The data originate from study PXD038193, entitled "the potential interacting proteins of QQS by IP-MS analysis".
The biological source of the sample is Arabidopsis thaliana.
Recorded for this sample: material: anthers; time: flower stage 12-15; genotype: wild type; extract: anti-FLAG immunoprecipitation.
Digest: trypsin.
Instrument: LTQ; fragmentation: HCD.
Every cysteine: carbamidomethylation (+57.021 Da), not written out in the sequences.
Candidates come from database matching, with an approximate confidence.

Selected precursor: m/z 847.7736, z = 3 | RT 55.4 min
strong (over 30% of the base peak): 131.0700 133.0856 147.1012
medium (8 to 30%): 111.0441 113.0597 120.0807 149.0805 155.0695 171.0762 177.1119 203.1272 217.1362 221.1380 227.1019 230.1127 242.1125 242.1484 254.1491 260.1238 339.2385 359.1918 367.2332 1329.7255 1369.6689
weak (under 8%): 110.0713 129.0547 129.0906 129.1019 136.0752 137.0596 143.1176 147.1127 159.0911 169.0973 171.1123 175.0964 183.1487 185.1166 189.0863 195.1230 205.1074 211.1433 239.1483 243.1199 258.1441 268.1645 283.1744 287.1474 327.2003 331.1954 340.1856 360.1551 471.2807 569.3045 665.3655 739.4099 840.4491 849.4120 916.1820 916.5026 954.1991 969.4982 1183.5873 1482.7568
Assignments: 147.1127 y(1), 569.3045 y(5), 739.4099 y(7), 840.4491 y(8), 969.4982 y(9), 1183.5873 y(11), 1369.6689 y(12), 1482.7568 y(13), 189.0863 b(2), 260.1238 b(3), 359.1918 b(4), 129.1019 y(1)-H2O, 665.3655 y(6)-NH3, 171.0762 b(2)-H2O, 242.1125 b(3)-H2O, 331.1954 a(4), 242.1484 int. AVA, 258.1441 int. SAV, 110.0713 immonium H, 159.0911 immonium W
Candidate: TSAVASLGMIQLWDVETGLGHLDK (probable)
Molecular formula: C112H181N29O36S
Bonds covered: 11 of 23
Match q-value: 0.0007
Residues whose order the peaks leave open: T1-S2, A5-Q11, D14-V15, G18-L19, G20-D23